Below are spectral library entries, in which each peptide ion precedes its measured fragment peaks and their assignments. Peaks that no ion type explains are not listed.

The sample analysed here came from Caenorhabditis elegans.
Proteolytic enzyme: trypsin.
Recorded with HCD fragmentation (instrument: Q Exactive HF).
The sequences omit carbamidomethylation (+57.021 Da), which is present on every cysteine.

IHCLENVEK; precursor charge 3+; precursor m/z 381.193
84.044  18 imm(E-H2O)
84.081  47 imm(K-NH3)
86.097  100 imm(L/I)
87.056  2 imm(N)
102.055  22 imm(E)
110.071  27 imm(H)
129.102  31 y1-H2O
130.087  9 y1-NH3
147.113  17 y1
251.150  14 b2
258.145  10 y2-H2O
276.156  9 y2
375.224  2 y3
383.185  2 a3
411.180  20 b3
472.244  2 y4-NH3
489.267  8 y4
524.262  2 b4
ID confidence: confident